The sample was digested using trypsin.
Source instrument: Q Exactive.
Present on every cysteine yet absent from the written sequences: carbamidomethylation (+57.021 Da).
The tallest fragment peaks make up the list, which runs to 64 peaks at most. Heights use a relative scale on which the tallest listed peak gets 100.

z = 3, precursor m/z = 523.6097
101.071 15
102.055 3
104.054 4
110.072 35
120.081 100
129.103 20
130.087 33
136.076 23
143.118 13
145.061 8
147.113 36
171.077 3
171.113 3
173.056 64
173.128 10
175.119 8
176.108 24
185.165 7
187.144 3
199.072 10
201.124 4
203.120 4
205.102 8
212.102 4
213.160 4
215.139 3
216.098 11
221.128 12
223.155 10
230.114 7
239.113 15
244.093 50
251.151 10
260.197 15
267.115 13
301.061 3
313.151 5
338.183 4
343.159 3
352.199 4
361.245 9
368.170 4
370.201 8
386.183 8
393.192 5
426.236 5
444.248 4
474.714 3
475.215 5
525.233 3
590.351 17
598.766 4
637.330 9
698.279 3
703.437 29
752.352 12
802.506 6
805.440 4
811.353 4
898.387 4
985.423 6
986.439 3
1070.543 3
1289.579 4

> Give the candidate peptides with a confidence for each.
FTHIHQSTEDLIK
Confidence in the match: 99%
Close rivals: -

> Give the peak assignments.
ion	m/z
imm(Q)	101.071
imm(E)	102.055
imm(H)	110.072
imm(F)	120.081
y1-H2O	129.103
y1-NH3	130.087
y1	147.113
y3++	187.144
a2	221.128
y2	260.197
int(THI)	352.199
b3-H2O	368.170
b3	386.183
b10++	598.766
y7	805.440
y9	1070.543
Probably mixed in: DGAVLTQTIK [z=2] - b2 173.056, b3 244.093, b4 343.159, y3 361.245, y5 590.351, y6 703.437, y7 802.506